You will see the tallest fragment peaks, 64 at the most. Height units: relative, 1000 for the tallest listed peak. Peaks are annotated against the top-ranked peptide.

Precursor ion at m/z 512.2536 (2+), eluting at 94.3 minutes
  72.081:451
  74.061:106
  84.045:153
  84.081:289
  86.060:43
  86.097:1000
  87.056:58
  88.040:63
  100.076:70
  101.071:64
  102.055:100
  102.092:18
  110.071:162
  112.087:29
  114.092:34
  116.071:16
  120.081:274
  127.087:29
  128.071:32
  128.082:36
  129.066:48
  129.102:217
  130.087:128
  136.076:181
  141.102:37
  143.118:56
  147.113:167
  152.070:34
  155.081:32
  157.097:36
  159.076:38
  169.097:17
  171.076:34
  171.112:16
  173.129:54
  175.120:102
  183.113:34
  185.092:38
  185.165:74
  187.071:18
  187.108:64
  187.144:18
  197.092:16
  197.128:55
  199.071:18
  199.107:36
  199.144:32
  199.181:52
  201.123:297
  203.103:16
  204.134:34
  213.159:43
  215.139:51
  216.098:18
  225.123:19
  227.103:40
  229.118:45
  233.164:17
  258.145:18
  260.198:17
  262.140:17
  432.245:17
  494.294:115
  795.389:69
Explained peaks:
147.113 y1 +K
262.140 y2 +D
432.245 y4 +LG
795.389 y7 +DTF
229.118 b2 +DL
129.102 y1-18
130.087 y1-17
88.040 a1
201.123 a2
74.061 T immonium
84.081 K-17 immonium
86.097 L/I immonium
120.081 F immonium
Match: DLDTFLGDK - highly likely, 95%
Modified residues: none
Monoisotopic mass: 1022.4920 Da
Error: +0.6 ppm
Bonds covered: 4 of 8
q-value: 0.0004
From protein: Hematopoietic prostaglandin D synthase (HPGDS, H0YY59)
Location: 175-183
Species: Taeniopygia guttata
Observed mass: 1022.493 Da

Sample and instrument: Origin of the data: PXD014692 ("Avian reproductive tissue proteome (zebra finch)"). Origin (species): Taeniopygia guttata. Experimental condition: run type: fraction series; extract: RIPA buffer protein extract, SDS-PAGE in-gel tryptic digest. Protease for the digest: trypsin. These are HCD spectra acquired on Q Exactive.